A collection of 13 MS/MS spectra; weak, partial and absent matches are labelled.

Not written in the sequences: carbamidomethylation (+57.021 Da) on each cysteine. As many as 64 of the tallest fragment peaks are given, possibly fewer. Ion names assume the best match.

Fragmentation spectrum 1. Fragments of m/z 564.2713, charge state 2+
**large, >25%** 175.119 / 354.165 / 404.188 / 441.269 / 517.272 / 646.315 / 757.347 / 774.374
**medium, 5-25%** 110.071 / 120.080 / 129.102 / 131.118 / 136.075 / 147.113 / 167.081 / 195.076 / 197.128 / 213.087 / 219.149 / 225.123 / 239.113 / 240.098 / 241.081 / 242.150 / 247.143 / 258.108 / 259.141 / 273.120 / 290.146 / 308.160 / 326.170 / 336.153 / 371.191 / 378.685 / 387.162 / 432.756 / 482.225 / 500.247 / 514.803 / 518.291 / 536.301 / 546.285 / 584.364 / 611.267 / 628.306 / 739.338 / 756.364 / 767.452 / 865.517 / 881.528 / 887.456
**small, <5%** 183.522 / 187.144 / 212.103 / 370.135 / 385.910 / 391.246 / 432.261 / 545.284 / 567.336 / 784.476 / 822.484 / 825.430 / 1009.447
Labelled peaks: 175.119 -> y1; 213.087 -> a2; 240.098 -> QE-H2O internal; 241.081 -> b2; 242.150 -> LQ internal; 258.108 -> QE internal; 259.141 -> y4^2; 273.120 -> y2-NH3; 290.146 -> y2; 326.170 -> a3; 336.153 -> b3-H2O; 354.165 -> b3; 371.191 -> ELQ internal; 378.685 -> y6-H2O^2; 387.162 -> y3-NH3; 404.188 -> y3; 482.225 -> b4; 500.247 -> y4-NH3; 517.272 -> y4; 611.267 -> b5; 628.306 -> y5-H2O; 646.315 -> y5; 756.364 -> y6-H2O; 757.347 -> y6-NH3; 774.374 -> y6; 887.456 -> y7
Peptide matches:
  [-17.0265]-QELQELNDR (prob. 99%)
Order taken from the database: Q1-E2

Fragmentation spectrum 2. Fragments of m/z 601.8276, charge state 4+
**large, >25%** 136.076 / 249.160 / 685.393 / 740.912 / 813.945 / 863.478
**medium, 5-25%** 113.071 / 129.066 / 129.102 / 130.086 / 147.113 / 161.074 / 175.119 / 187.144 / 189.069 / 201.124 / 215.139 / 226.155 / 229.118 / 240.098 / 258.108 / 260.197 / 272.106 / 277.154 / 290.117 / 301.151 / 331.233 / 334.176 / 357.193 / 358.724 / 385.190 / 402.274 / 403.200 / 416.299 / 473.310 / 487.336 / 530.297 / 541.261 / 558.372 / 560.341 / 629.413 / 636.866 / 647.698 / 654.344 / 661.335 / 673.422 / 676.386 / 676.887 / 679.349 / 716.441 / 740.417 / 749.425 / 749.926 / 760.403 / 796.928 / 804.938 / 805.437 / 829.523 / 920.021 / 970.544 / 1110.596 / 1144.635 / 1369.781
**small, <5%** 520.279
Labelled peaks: 136.076 -> imm. Y; 161.074 -> GM-CO internal; 175.119 -> y1; 187.144 -> TL-CO internal; 189.069 -> GM internal; 201.124 -> LS internal; 215.139 -> TL internal; 226.155 -> PK internal; 229.118 -> VE internal; 240.098 -> EQ-H2O internal; 249.160 -> a2; 258.108 -> EQ internal; 272.106 -> GMT-H2O internal; 277.154 -> b2; 290.117 -> GMT internal; 301.151 -> SAAA internal; 334.176 -> b3; 358.724 -> y7^2; 403.200 -> LGMT internal; 416.299 -> y3; 487.336 -> y4; 541.261 -> PKGEE internal; 558.372 -> y5; 629.413 -> y6; 636.866 -> y12^2; 654.344 -> PKGEEL internal; 661.335 -> b6-H2O; 676.386 -> y13-H2O^2; 676.887 -> y13-NH3^2; 679.349 -> b6; 685.393 -> y13^2; 716.441 -> y7; 740.417 -> y14-H2O^2; 740.912 -> y14-NH3^2; 749.425 -> y14^2; 749.926 -> y14^2 13C; 760.403 -> b7-H2O; 804.938 -> y15-H2O^2; 805.437 -> y15-NH3^2; 813.945 -> y15^2; 829.523 -> y8; 863.478 -> y16^2; 920.021 -> y17^2; 970.544 -> y18^2; 1144.635 -> y11; 1369.781 -> y13
Peptide matches:
  YLGMTLVEQPKGEELSAAAIKR (prob. 99%)
Order taken from the database: Y1-L2, G12-E14, I20-K21

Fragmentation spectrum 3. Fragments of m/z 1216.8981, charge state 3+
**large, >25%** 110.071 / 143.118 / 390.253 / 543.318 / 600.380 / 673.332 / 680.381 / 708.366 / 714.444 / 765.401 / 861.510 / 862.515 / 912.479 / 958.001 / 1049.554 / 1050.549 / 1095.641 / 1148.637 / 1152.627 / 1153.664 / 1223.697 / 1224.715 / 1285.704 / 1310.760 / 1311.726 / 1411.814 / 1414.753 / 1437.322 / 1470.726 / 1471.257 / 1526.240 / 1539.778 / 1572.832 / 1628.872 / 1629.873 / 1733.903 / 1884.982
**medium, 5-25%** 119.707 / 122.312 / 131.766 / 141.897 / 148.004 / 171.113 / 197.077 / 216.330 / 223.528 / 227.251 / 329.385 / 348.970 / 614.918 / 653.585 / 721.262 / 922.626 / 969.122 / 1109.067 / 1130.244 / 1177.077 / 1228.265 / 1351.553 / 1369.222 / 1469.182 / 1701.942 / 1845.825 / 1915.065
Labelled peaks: 110.071 -> imm. H; 143.118 -> a2; 171.113 -> b2; 390.253 -> y3; 600.380 -> y5; 708.366 -> b7; 765.401 -> b8; 861.510 -> y7; 862.515 -> y7 13C; 1152.627 -> y10
Peptide matches:
  GLTEGLHGFHVHEFGDN[+0.9840]TAGCTSAGPHFNPLSRK (prob. 35%)
  GLTEGLHGFHVHEFGDNTAGCTSAGPHFNPLSRK via the M+1 peak (prob. 15%)
  GLTEGLHGFHVHEFGDNTAGCTSAGPHFN[+0.9840]PLSRK (prob. 5%)
  other (prob. 45%)

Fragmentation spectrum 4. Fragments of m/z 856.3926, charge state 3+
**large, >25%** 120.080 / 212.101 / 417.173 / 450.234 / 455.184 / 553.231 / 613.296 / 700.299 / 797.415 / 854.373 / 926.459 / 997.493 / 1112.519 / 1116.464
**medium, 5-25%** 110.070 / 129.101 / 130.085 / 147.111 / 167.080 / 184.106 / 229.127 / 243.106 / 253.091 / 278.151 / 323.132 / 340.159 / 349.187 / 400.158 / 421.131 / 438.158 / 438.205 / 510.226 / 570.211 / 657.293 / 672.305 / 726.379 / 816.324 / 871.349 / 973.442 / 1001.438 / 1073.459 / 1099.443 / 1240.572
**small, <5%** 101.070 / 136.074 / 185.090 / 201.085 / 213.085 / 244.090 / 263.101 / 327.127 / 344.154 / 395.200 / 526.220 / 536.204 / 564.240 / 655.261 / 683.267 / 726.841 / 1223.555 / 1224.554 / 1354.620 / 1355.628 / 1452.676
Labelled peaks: 101.070 -> imm. Q; 110.070 -> imm. H; 120.080 -> imm. F; 129.101 -> y1-H2O; 130.085 -> y1-NH3; 136.074 -> imm. Y; 147.111 -> y1; 184.106 -> PN-CO internal; 185.090 -> DP-CO internal; 201.085 -> AE internal; 212.101 -> PN internal; 213.085 -> DP internal; 243.106 -> NQ internal; 244.090 -> QD internal; 253.091 -> HD internal; 263.101 -> DF internal; 278.151 -> y2; 327.127 -> DPN internal; 340.159 -> PNQ internal; 349.187 -> y3; 400.158 -> HDF internal; 417.173 -> DFPG internal; 438.205 -> b4; 450.234 -> y4; 455.184 -> DPNQ internal; 526.220 -> PNQDA internal; 553.231 -> b5; 613.296 -> y5; 655.261 -> PNQDAE internal; 672.305 -> a6; 700.299 -> b6; 726.379 -> y6; 797.415 -> y7; 854.373 -> b8; 926.459 -> y8; 973.442 -> a9; 997.493 -> y9; 1001.438 -> b9; 1112.519 -> y10; 1116.464 -> b10; 1223.555 -> y11-NH3; 1224.554 -> y11-NH3 13C; 1240.572 -> y11; 1354.620 -> y12; 1355.628 -> y12 13C
Peptide matches:
  [+43.0058]-GSIHDFPGFDPNQDAEALYTAMK (prob. 99%)
Order taken from the database: G1-H4, P7-G8

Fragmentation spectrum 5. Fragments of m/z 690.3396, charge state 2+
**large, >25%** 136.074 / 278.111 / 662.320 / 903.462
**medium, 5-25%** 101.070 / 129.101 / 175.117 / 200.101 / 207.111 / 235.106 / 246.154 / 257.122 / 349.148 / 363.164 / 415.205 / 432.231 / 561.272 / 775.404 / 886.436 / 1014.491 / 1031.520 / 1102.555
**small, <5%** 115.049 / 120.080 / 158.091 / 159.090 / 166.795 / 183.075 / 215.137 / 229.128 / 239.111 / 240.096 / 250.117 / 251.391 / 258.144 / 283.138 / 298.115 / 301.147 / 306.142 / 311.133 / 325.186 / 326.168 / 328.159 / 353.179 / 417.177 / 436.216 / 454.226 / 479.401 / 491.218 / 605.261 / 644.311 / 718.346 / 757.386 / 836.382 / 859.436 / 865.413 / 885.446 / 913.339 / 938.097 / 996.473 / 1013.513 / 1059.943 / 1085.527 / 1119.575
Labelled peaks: 101.070 -> imm. Q; 115.049 -> b1; 136.074 -> imm. Y; 158.091 -> y1-NH3; 159.090 -> imm. W; 175.117 -> y1; 200.101 -> AQ internal; 207.111 -> YA-CO internal; 215.137 -> LT internal; 229.128 -> y2-NH3; 235.106 -> YA internal; 246.154 -> y2; 250.117 -> a2; 257.122 -> QQ internal; 278.111 -> b2; 328.159 -> AQQ internal; 349.148 -> b3; 363.164 -> YAQ internal; 415.205 -> y3-NH3; 417.177 -> TEW internal; 432.231 -> y3; 491.218 -> YAQQ internal; 561.272 -> y4; 605.261 -> b5; 644.311 -> y5-H2O; 662.320 -> y5; 718.346 -> b6; 757.386 -> y6-H2O; 775.404 -> y6; 885.446 -> y7-H2O; 886.436 -> y7-NH3; 903.462 -> y7; 1013.513 -> y8-H2O; 1014.491 -> y8-NH3; 1031.520 -> y8; 1085.527 -> y9-NH3; 1102.555 -> y9
Peptide matches:
  [+43.0058]-AYAQQLTEWAR (prob. 99%)
Order taken from the database: none

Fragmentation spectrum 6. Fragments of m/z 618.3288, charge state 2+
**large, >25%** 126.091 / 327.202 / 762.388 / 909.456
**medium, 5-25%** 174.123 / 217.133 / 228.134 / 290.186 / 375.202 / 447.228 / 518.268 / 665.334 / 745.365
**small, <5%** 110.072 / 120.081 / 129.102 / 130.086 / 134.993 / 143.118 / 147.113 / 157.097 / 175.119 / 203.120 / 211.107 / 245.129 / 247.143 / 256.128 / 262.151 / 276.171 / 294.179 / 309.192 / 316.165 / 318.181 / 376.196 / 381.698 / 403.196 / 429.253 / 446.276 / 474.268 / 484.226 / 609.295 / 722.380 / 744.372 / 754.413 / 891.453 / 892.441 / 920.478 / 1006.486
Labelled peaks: 120.081 -> imm. F; 175.119 -> y1; 217.133 -> FP-CO internal; 245.129 -> FP internal; 262.151 -> y2; 276.171 -> KF internal; 309.192 -> b3-H2O; 316.165 -> PFA internal; 327.202 -> b3; 376.196 -> y3; 381.698 -> y7^2; 446.276 -> a4; 447.228 -> y4; 474.268 -> b4; 518.268 -> y5; 665.334 -> y6; 744.372 -> y7-H2O; 745.365 -> y7-NH3; 762.388 -> y7; 891.453 -> y8-H2O; 892.441 -> y8-NH3; 909.456 -> y8
Peptide matches:
  [+42.0106]-VGKFPFAANSR (prob. 98%)
Order taken from the database: V1-K3

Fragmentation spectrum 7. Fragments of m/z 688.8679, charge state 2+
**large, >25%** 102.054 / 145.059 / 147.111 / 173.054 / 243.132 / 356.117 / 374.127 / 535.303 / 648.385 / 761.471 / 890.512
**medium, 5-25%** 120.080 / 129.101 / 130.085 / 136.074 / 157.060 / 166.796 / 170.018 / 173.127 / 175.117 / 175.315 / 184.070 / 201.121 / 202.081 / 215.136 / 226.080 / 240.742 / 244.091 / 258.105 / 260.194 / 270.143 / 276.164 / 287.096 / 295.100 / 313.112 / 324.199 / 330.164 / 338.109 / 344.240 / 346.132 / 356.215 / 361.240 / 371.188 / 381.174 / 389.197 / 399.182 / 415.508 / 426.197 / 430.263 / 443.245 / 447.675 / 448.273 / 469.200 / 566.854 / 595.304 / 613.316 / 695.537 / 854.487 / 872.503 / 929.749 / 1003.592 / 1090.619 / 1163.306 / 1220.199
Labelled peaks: 102.054 -> imm. E; 129.101 -> y1-H2O; 130.085 -> y1-NH3; 145.059 -> a1; 147.111 -> y1; 173.054 -> b1; 173.127 -> SI-CO internal; 184.070 -> NS-H2O internal; 201.121 -> SI internal; 202.081 -> NS internal; 215.136 -> TI internal; 243.132 -> IE internal; 260.194 -> y2; 287.096 -> b2; 330.164 -> SIE internal; 346.132 -> a3; 356.117 -> b3-H2O; 356.215 -> IEI internal; 361.240 -> y3; 374.127 -> b3; 389.197 -> LSST internal; 430.263 -> y4-H2O; 443.245 -> SIEI internal; 448.273 -> y4; 469.200 -> b4-H2O; 535.303 -> y5; 648.385 -> y6; 761.471 -> y7; 872.503 -> y8-H2O; 890.512 -> y8; 1003.592 -> y9; 1090.619 -> y10
Peptide matches:
  [+43.0058]-ENSIEILSSTIK (prob. 99%)
Order taken from the database: none

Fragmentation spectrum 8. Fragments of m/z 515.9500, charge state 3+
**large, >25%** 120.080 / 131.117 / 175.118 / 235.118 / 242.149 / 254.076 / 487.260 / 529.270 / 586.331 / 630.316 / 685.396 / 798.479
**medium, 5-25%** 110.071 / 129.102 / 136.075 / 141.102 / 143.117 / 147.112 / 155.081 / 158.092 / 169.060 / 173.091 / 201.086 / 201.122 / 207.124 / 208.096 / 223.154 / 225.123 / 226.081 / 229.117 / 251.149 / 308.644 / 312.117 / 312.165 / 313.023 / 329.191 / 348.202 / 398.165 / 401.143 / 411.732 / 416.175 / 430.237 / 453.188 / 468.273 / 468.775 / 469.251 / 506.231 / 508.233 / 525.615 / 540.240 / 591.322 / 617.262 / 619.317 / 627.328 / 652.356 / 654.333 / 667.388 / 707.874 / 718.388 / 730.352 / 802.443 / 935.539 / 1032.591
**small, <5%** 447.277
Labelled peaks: 110.071 -> imm. H; 155.081 -> PG internal; 158.092 -> y1-NH3; 173.091 -> AE-CO internal; 175.118 -> y1; 201.086 -> AE internal; 207.124 -> PH-CO internal; 223.154 -> HI-CO internal; 225.123 -> b2-NH3; 235.118 -> PH internal; 242.149 -> b2; 251.149 -> HI internal; 312.165 -> y3-NH3; 329.191 -> y3; 348.202 -> PHI internal; 430.237 -> y4; 468.273 -> y9^2; 468.775 -> y9^2 13C; 469.251 -> y5-H2O; 487.260 -> y5; 586.331 -> y6; 652.356 -> y13^2; 667.388 -> y7-H2O; 685.396 -> y7; 707.874 -> y14-NH3^2; 730.352 -> b7-NH3; 798.479 -> y8; 935.539 -> y9; 1032.591 -> y10
Peptide matches:
  LQAEAPHIVVGTPGR via the M+1 peak (prob. 90%)
Order taken from the database: L1-Q2, A3-A5, P13-G14

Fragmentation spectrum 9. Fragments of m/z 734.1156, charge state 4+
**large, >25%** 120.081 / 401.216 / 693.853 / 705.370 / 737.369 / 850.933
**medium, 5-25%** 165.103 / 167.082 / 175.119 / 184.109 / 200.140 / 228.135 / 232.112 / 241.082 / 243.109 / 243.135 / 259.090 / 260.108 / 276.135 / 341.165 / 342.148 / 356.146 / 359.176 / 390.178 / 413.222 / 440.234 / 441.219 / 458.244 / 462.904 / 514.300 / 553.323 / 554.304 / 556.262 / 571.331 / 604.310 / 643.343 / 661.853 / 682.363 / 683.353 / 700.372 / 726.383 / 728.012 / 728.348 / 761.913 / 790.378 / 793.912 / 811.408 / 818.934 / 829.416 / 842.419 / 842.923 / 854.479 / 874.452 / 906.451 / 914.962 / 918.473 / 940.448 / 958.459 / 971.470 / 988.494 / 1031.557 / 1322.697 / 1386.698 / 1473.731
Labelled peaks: 120.081 -> imm. F; 175.119 -> y1; 200.140 -> NI-CO internal; 228.135 -> NI internal; 232.112 -> a2; 243.109 -> QN internal; 243.135 -> LE internal; 260.108 -> b2; 276.135 -> FQ internal; 341.165 -> b3-H2O; 342.148 -> b3-NH3; 356.146 -> PEE internal; 359.176 -> b3; 390.178 -> FQN internal; 401.216 -> y3; 440.234 -> b4-H2O; 441.219 -> b4-NH3; 458.244 -> b4; 462.904 -> y11^3; 514.300 -> y4; 553.323 -> b5-H2O; 554.304 -> b5-NH3; 571.331 -> b5; 643.343 -> y5; 661.853 -> y11-CH4SO^2; 682.363 -> b6-H2O; 693.853 -> y11^2; 700.372 -> b6; 705.370 -> y12-CH4SO^2; 726.383 -> y6-CH4SO; 737.369 -> y12^2; 761.913 -> y13-CH4SO^2; 790.378 -> y6; 793.912 -> y13^2; 811.408 -> b7-H2O; 818.934 -> y14-CH4SO^2; 829.416 -> b7; 842.419 -> y14-NH3^2; 842.923 -> y14-NH3^2 13C; 850.933 -> y14^2; 854.479 -> y7-CH4SO; 906.451 -> y15-NH3^2; 914.962 -> y15^2; 918.473 -> y7; 940.448 -> b8-H2O; 958.459 -> b8; 988.494 -> y16^2; 1031.557 -> y8; 1322.697 -> y11-CH4SO; 1386.698 -> y11; 1473.731 -> y12
Peptide matches:
  QMVVLEEEFQNISPEELKM[+15.9949]ELPER (prob. 99%)
Order taken from the database: Q1-M2, P14-E16, P22-E23

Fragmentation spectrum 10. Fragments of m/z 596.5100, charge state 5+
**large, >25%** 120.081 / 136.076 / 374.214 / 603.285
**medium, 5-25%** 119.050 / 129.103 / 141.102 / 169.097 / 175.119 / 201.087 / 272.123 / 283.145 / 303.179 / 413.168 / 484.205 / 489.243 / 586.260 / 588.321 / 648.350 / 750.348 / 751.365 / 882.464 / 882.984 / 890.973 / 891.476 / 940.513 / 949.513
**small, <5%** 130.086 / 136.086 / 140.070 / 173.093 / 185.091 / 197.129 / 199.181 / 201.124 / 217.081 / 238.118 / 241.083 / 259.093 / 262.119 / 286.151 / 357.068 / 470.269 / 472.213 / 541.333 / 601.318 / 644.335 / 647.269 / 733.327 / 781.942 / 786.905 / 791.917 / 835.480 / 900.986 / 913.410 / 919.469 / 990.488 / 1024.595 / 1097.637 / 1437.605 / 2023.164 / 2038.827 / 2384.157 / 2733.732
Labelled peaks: 120.081 -> imm. F; 136.076 -> imm. Y; 141.102 -> PA-CO internal; 169.097 -> PA internal; 173.093 -> TA internal; 175.119 -> y1; 197.129 -> VP internal; 201.087 -> AE internal; 201.124 -> VT internal; 262.119 -> FN internal; 272.123 -> AEA internal; 286.151 -> y2-NH3; 303.179 -> y2; 374.214 -> y3; 413.168 -> b4-H2O; 472.213 -> y4-NH3; 484.205 -> b5-H2O; 489.243 -> y4; 586.260 -> y5-NH3; 603.285 -> y5; 647.269 -> b6-H2O; 733.327 -> y6-NH3; 750.348 -> y6; 890.973 -> b17-H2O^2; 891.476 -> b17-NH3^2; 913.410 -> y7; 940.513 -> b18-H2O^2; 949.513 -> b18^2
Peptide matches:
  ETAEAYLGKKVTHAVVTVPAYFNDAQR (prob. 90%)
Order taken from the database: E1-V18, P19-A20

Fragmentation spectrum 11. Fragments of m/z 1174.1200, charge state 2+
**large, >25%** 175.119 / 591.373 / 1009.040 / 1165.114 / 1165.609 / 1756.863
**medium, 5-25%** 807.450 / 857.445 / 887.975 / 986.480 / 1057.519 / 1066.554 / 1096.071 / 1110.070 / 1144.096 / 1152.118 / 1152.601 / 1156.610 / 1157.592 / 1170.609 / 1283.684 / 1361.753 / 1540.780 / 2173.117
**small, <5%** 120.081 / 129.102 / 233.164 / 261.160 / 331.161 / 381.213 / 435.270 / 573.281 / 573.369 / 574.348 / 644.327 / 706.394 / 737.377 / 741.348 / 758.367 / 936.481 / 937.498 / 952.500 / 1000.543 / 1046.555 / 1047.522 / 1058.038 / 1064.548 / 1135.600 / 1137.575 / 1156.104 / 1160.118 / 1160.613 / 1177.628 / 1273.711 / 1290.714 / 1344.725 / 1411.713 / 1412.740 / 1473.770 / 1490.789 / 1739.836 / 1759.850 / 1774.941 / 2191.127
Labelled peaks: 120.081 -> imm. F; 175.119 -> y1; 233.164 -> FL-CO internal; 261.160 -> FL internal; 331.161 -> b3; 574.348 -> y4-NH3; 591.373 -> y4; 644.327 -> b6; 706.394 -> y5; 741.348 -> b7-NH3; 758.367 -> b7; 857.445 -> b8; 887.975 -> y15^2; 952.500 -> y16^2; 986.480 -> b9; 1009.040 -> y17^2; 1057.519 -> b10; 1058.038 -> y18-NH3^2; 1066.554 -> y18^2; 1110.070 -> y19^2; 1152.601 -> b11-H2O; 1160.613 -> y9-NH3; 1165.114 -> precursor-H2O^2; 1165.609 -> precursor-NH3^2; 1170.609 -> b11; 1177.628 -> y9; 1290.714 -> y10; 1344.725 -> y11-NH3; 1361.753 -> y11; 1473.770 -> y12-NH3; 1490.789 -> y12; 1739.836 -> b16-NH3; 1756.863 -> b16; 1774.941 -> y15; 2173.117 -> b19
Peptide matches:
  KSDLEANVEALTQEIDFLRR (prob. 99%)
Order taken from the database: T12-I15, F17-R19

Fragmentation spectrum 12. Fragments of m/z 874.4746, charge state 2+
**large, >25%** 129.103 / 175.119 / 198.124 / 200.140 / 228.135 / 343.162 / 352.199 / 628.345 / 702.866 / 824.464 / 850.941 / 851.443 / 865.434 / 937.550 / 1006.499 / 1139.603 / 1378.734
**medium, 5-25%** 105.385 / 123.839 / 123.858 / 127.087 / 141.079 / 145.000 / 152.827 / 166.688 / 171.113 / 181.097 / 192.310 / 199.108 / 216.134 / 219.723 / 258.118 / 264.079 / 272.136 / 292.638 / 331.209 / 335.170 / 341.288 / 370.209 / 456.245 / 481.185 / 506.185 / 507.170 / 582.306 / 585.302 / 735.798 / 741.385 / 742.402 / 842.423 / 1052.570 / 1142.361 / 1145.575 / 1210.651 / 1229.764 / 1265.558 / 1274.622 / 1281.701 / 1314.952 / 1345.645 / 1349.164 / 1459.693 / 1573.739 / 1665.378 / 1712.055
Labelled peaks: 175.119 -> y1; 331.209 -> y3; 352.199 -> b3-H2O; 370.209 -> b3; 628.345 -> y6; 824.464 -> y8; 937.550 -> y9; 1052.570 -> y10; 1139.603 -> y11; 1210.651 -> y12; 1281.701 -> y13; 1378.734 -> y14
Peptide matches:
  [+43.0058]-PTKPAASDLPVPAEGVR (prob. 98%)
Order taken from the database: P1-K3, P10-V11, P12-E14, G15-V16

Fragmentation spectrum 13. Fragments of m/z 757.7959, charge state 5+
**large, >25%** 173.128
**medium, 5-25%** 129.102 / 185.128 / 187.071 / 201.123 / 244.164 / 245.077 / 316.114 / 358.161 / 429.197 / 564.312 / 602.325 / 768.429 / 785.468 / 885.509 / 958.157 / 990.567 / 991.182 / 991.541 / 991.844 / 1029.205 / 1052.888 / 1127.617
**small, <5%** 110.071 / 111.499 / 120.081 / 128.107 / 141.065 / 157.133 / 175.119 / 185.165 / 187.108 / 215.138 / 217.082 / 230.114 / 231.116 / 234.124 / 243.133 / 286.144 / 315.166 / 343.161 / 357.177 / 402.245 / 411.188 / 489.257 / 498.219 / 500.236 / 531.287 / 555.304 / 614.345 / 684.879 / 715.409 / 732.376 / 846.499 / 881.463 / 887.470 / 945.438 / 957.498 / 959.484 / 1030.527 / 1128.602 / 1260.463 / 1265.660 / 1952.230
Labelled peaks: 110.071 -> imm. H; 120.081 -> imm. F; 129.102 -> y1-H2O; 157.133 -> LA-CO internal; 173.128 -> a2; 185.128 -> LA internal; 187.071 -> AD internal; 201.123 -> b2; 215.138 -> EL-CO internal; 217.082 -> DE-CO internal; 230.114 -> QT internal; 243.133 -> EL internal; 244.164 -> y2; 245.077 -> DE internal; 315.166 -> KGE internal; 316.114 -> ADE internal; 357.177 -> DLQ internal; 358.161 -> DEL internal; 429.197 -> LADE internal; 498.219 -> b5-H2O; 555.304 -> y10-H2O^2; 564.312 -> y10^2; 684.879 -> y12^2; 715.409 -> y6-H2O; 846.499 -> y7; 958.157 -> y25^3; 990.567 -> y9; 991.182 -> y26^3; 1030.527 -> y18^2; 1127.617 -> y10
Peptide matches:
  SLADELALVDVLEDKLKGEMMDLQHGSLFLQTPK via the M+1 peak (prob. 90%)
Order taken from the database: S1-L2, A3-L8, D10-L16, K17-D22, L23-Q24, G26-S27, L28-T32, P33-K34

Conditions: Taxonomy: Homo sapiens. Proteins were digested with trypsin. Fragmentation used: HCD.